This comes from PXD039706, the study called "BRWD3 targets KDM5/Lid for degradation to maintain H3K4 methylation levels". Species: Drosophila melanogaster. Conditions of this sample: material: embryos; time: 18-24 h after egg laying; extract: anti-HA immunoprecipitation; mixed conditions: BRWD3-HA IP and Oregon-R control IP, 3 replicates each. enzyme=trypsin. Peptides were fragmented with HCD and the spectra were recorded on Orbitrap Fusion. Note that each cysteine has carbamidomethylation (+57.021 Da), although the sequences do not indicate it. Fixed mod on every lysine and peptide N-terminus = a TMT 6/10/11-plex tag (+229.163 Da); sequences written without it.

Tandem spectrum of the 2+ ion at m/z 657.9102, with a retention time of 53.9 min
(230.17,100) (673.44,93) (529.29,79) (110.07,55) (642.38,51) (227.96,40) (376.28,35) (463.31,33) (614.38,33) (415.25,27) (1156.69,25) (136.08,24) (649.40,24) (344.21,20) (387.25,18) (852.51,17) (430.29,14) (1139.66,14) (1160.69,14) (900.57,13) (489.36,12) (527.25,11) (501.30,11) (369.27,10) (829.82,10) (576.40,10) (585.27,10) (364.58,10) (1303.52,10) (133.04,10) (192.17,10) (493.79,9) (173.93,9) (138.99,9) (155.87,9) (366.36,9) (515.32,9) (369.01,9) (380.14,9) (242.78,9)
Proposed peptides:
  NANLPISK - confident, 99%
Formula: C53[13C]8H105N13[15N]2O16
Monoisotopic mass: 1313.8073 Da
Error: -1.1 ppm
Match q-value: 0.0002
Precursor neutral mass: 1313.806 Da
Marked peaks:
y1+ 376.28
y2+ 463.31
y3+ 576.40
y4+ 673.44
y6+ 900.57
b1+ 344.21
b2+ 415.25
b3+ 529.29
b4+ 642.38
b6+ 852.51
a2+ 387.25
a3+ 501.30
a4+ 614.38
parent-NH3++ 649.40
cleaved tag 230.17